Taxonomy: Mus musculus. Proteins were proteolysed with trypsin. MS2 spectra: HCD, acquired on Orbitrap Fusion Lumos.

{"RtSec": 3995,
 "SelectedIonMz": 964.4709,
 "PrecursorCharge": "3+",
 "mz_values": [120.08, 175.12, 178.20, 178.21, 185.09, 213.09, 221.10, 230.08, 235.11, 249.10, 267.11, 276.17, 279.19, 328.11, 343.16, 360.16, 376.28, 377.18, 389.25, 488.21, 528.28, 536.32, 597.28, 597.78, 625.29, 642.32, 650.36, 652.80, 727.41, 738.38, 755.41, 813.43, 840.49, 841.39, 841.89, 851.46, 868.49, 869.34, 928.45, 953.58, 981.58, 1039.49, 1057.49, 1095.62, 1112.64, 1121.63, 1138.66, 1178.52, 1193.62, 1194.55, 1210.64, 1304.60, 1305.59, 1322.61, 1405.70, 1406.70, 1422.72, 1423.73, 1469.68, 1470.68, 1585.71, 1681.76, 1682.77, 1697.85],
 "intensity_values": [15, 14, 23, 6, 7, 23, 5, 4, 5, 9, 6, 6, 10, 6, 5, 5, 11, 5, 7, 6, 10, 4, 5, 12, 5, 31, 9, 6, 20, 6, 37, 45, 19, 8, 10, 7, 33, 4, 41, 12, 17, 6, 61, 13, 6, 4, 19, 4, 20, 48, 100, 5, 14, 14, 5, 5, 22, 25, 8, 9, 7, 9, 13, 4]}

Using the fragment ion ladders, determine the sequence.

Precursor m/z 964.4709 at 3+ works out to 2890.391 Da neutral mass.

Reading from the C-terminal end, the y series starts at water plus a proton (19.018):
y1 175.12: +156.10 = R
y2 276.17: +101.05 = T
y3 389.25: +113.08 = L/I
y4 536.32: +147.07 = F
y5 650.36: +114.04 = N
y6 813.43: +163.07 = Y
y7 928.45: +115.02 = D
y8 1057.49: +129.04 = E
y9 1194.55: +137.06 = H
y10 1322.61: +128.06 = Q
y11 1469.68: +147.07 = F
y13 1681.76: +212.08 = a gap (could be D + P, in either order)
MH+ minus the last y ion: 1209.64 = an unresolved gap

From the N-terminus, the b series, with one proton (1.007) as its origin:
b? 528.28: +527.27 = an unresolved gap
b? 642.32: +114.04 = N
b? 755.41: +113.09 = L/I
b? 868.49: +113.08 = L/I
b? 981.58: +113.09 = L/I
b? 1095.62: +114.04 = N
b? 1210.64: +115.02 = D
b? 1422.72: +212.08 = a gap (could be D + P, in either order)
b? 1697.85: +275.13 = a gap (could be F + Q, in either order)

What the steps support is [527.27]NLLLND[212.08]FQHEDYNFLTR; they leave the rest open. Any L could be I.

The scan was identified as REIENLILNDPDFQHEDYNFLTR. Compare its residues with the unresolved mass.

The gap of 527.27 is REIE, calculated 527.270.
The gap of 212.08 is PD, calculated 212.080.
Total: 2890.389 Da calculated, 2890.391 Da from the precursor.

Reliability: 99%
Explained peaks: 175.12 y1 +R, 276.17 y2 +T, 389.25 y3 +L, 536.32 y4 +F, 650.36 y5 +N, 813.43 y6 +Y, 928.45 y7 +D, 1057.49 y8 +E, 1194.55 y9 +H, 597.78 y9^2, 1322.61 y10 +Q, 1469.68 y11 +F, 1681.76 y13 +PD, 841.39 y13^2, 528.28 b4, 642.32 b5 +N, 755.41 b6 +L, 868.49 b7 +I, 981.58 b8 +L, 1095.62 b9 +N, 1210.64 b10 +D, 1422.72 b12 +PD, 1697.85 b14 +FQ, 1039.49 y8-18, 1304.60 y10-18, 1305.59 y10-17, 652.80 y10-18^2, 625.29 b5-17, 738.38 b6-17, 851.46 b7-17, 1193.62 b10-17, 1405.70 b12-17, 727.41 a6, 840.49 a7, 953.58 a8, 185.09 int(DP-28), 213.09 int(DP), 230.08 int(ND), 249.10 int(HE-18), 267.11 int(HE), 328.11 int(DPD), 343.16 int(LND), 360.16 int(PDF), 488.21 int(PDFQ), 120.08 immonium F, 841.89 y13^2+i, 1406.70 b12-17+i, 1423.73 b12+i, 1470.68 y11+i, 1682.77 y13+i